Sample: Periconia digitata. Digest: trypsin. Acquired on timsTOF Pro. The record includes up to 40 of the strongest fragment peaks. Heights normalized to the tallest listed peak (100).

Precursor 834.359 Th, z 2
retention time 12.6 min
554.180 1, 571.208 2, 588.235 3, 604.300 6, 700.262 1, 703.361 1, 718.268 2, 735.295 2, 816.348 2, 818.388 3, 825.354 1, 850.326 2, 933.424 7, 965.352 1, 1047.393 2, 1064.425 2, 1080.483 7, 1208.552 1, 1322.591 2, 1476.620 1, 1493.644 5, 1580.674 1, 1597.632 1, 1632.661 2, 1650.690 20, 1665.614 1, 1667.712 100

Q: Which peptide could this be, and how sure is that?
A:
  SSGNNQFDDVSNQAGK (confident, 99%)

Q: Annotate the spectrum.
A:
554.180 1 ?, 571.208 2 b6-NH3, 588.235 3 b6, 604.300 6 y6, 700.262 1 ?, 703.361 1 y7, 718.268 2 b7-NH3, 735.295 2 b7, 816.348 2 ?, 818.388 3 y8, 825.354 1 precursor-H2O²⁺, 850.326 2 b8, 933.424 7 y9, 965.352 1 b9, 1047.393 2 b10-NH3, 1064.425 2 b10, 1080.483 7 y10, 1208.552 1 y11, 1322.591 2 y12, 1476.620 1 y14-NH3, 1493.644 5 y14, 1580.674 1 y15, 1597.632 1 ?, 1632.661 2 ?, 1650.690 20 ?, 1665.614 1 ?, 1667.712 100 precursor